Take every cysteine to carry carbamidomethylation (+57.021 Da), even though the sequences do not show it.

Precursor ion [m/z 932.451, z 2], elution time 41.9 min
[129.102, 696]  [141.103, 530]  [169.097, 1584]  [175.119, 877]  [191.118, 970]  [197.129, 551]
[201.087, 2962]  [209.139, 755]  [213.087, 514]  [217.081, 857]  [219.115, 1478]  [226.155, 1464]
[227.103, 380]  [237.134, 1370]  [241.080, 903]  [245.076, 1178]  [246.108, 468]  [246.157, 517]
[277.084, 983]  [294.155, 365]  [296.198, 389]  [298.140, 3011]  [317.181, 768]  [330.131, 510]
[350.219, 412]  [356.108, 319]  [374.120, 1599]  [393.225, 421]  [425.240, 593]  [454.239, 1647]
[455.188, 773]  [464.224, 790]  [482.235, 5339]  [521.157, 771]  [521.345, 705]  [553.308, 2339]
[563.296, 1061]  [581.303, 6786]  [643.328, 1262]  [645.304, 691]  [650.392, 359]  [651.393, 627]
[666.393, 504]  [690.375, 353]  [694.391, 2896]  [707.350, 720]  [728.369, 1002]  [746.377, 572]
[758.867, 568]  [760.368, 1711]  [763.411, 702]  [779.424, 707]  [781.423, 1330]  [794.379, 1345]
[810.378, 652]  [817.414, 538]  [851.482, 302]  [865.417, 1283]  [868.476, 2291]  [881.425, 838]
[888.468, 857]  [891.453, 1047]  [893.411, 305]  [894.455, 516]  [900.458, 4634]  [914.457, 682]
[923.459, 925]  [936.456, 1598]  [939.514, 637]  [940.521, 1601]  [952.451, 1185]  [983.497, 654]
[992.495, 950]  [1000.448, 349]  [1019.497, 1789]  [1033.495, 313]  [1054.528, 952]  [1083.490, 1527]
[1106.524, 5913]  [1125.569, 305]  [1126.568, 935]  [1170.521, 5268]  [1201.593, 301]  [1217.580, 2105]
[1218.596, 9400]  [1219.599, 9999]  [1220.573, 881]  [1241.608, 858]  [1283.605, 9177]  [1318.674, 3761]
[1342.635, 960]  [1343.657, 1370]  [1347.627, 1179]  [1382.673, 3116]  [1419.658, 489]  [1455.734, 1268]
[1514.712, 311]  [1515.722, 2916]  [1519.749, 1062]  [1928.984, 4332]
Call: STGVHVLSM(ox)AASGSSGMLR (about even, 50%) / STGVHVLSMAASGSSGM(ox)LR (less likely, 35%)
The doubt is over which residue is modified.
Taxon: Sordaria macrospora
Annotated peaks, assuming the first: y1 = 175.12 | b3 = 246.11 | int(GVH) = 294.16 | int(HVL) = 350.22 | int(GVHV) = 393.23 | a5 = 454.24 | b5-18 = 464.22 | b5 = 482.24 | a6 = 553.31 | y5 = 563.30 | b6 = 581.30 | a7 = 666.39 | b7 = 694.39 | y7 = 707.35 | y15-64^2+ = 728.37 | y15^2+ = 760.37 | b8-18 = 763.41 | b8 = 781.42 | y8 = 794.38 | y9 = 865.42 | prec-64^2+ = 900.46 | y10 = 936.46 | y11-64 = 1019.50 | y11 = 1083.49 | y12-64 = 1106.52 | y12 = 1170.52 | y13 = 1283.61 | y14-64 = 1318.67 | y14 = 1382.67 | y15-64 = 1455.73
Likely co-fragmented peptide: DEEM(ox)TDADAPKPVVEEA [z=2] - b2 = 245.08 | b3 = 374.12 | b4 = 521.16 | y6 = 643.33 | y8 = 868.48 | y9 = 939.51

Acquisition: organism=Sordaria macrospora. Sample conditions: strain: R19027 (wild type); genotype: wild type; genome: PRJNA391581; material: mycelium; time: 7 days; medium: BMM liquid medium; method: trypsin digestion, pH 8. The digest was prepared with trypsin.